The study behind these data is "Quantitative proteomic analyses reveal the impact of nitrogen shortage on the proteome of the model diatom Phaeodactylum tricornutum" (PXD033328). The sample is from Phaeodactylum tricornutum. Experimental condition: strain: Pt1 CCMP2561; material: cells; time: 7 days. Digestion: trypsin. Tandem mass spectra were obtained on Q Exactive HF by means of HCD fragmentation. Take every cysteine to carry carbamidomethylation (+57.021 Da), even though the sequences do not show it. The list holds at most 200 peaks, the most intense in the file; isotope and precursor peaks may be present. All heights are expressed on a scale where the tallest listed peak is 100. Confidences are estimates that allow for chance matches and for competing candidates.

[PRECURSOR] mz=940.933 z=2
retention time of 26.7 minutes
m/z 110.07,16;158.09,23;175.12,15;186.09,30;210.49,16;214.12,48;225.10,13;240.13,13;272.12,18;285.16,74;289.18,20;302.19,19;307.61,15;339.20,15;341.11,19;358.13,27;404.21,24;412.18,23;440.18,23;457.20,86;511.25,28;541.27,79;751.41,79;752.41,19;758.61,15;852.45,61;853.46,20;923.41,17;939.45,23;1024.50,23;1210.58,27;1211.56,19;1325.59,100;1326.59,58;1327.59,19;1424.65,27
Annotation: {"289.18": "y3 +AAK", "404.21": "y4 +D", "541.27": "y5 +H", "751.41": "y7 +PL", "852.45": "y8 +T", "1024.50": "y10 +GD", "1325.59": "y13 +DAD", "1424.65": "y14 +V", "272.12": "b3 +GDV", "457.20": "b5 +NA", "440.18": "b5-17", "158.09": "NA-28 internal", "186.09": "NA internal", "214.12": "VN internal", "285.16": "VNA internal", "110.07": "imm(H)", "752.41": "y7+i", "853.46": "y8+i", "1326.59": "y13+i", "1327.59": "y13+2i"}
Sequence: GDVNAVDADGDTPLHDAAK
Confidence in the match: very high
Mods: none
Calculated mass: 1879.8548 Da
Share of listed intensity explained: 74%
Bonds covered: 9 of 18
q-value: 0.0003
From protein: Ankyrin (PTTT1_LOCUS8940, A0A8J9S0G6)
Protein's organism: Phaeodactylum tricornutum
Observed mass: 1879.851 Da
Order taken from the database: G1-V3, N4-A5, D7-D9, G10-D11, P13-L14, A17-K19